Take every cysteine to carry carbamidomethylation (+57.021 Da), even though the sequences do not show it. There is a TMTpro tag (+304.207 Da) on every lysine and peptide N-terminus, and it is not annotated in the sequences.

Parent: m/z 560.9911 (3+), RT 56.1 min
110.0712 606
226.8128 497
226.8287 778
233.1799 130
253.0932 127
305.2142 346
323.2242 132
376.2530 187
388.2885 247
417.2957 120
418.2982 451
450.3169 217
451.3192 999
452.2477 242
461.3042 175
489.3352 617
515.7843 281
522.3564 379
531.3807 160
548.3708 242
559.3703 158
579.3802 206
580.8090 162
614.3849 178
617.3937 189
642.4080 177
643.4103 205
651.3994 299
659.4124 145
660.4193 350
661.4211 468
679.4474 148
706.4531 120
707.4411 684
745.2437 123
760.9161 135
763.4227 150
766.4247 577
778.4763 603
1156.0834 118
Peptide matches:
#1 ALAFAHDEAK, very high, 99%
Molecular formula: C64[13C]14H123N15[15N]4O21
Monoisotopic mass: 1679.9492 Da
Precursor mass error: +1.3 ppm
Share of listed intensity explained: 50%
Backbone bonds with an ion: 8 of 9
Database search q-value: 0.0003
Protein match: Uncharacterized protein (Bd2030, Q6MLI0)
Protein positions: 206-215
Species: Bdellovibrio bacteriovorus
Neutral mass: 1679.951 Da
Order not shown by the fragments: A3-F4
Peak identities: 110.0712 = imm H; 253.0932 = internal HD; 305.2142 = cleaved tag; 376.2530 = b1; 451.3192 = y1; 452.2477 = y5++; 489.3352 = b2; 515.7843 = b7++; 522.3564 = y2; 651.3994 = y3; 679.4474 = a4; 707.4411 = b4; 766.4247 = y4; 778.4763 = b5

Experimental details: This sample is of Bdellovibrio bacteriovorus HD100 origin. Experimental condition: strain: HD100 and K-12 MG1655; material: cell pellet; genotype: wild type; medium: Ca/HEPES buffer. The proteins were cleaved with trypsin. Which instrument? Orbitrap Fusion Lumos.